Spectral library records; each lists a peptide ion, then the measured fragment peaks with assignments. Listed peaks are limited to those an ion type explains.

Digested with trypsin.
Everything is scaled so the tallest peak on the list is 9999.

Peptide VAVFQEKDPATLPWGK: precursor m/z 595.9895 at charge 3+
120.081   2425 immonium F | 129.102   2130 y1-H2O | 143.118   4758 a2 | 147.112   556 y1
171.113   5444 b2 | 204.134   2402 y2 | 219.149   1086 int. VF-CO | 247.146   537 int. VF
256.145   1135 int. PW-CO | 276.134   1396 int. FQ | 284.140   1747 int. PW | 341.159   736 int. PWG
390.214   1540 y3 | 469.259   664 y4-H2O | 487.267   9999 y4 | 600.351   1302 y5
701.395   1835 y6 | 772.428   625 y7 | 869.487   4101 y8 | 917.465   1328 b8
984.518   1244 y9 | 1112.600   1210 y10 | 1352.698   1470 y12-NH3 | 1516.773   1950 y13
1615.850   624 y14 | 1686.873   981 y15
How sure: almost certain, 99%